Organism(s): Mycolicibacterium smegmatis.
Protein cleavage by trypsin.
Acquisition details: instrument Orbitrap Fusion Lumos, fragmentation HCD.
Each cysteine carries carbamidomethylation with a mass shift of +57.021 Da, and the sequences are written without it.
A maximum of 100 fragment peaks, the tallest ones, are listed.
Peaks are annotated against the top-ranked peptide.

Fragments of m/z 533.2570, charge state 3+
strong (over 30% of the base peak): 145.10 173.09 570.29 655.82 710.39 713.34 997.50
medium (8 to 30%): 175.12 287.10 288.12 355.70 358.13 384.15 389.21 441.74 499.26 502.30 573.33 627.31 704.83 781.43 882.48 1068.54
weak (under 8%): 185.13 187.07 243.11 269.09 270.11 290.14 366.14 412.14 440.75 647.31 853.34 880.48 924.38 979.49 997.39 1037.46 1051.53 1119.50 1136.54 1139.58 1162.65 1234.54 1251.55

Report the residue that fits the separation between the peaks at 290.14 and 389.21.
gap=99.07; residue=valine (V); residue mass=99.07

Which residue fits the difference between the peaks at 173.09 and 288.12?
The residue mass of aspartate (D) is 115.03, which matches the gap of 115.03.

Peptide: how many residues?
It has 16 residues.

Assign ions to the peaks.
- 145.10: a2
- 173.09: b2
- 175.12: y1
- 185.13: internal-AL
- 187.07: internal-AD
- 243.11: internal-GNA
- 270.11: b3-H2O
- 287.10: internal-DGN
- 288.12: b3
- 290.14: y2
- 355.70: y6^2+
- 358.13: internal-ADGN
- 389.21: y3
- 441.74: y8^2+
- 499.26: y9^2+
- 502.30: y4
- 570.29: y11^2+
- 573.33: y5
- 627.31: y12^2+
- 647.31: y13-NH3^2+
- 655.82: y13^2+
- 704.83: y14-NH3^2+
- 710.39: y6
- 713.34: y14^2+
- 781.43: y7
- 882.48: y8
- 979.49: y9-H2O
- 997.50: y9
- 1068.54: y10
- 1139.58: y11

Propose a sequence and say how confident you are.
TADGNAADTAHALVDR
Reliability: very strong, 99%

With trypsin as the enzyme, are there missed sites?
There are none.

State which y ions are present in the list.
y1, y2, y3, y4, y5, y6, y7, y8, y9, y10, y11, y12, y13 and y14.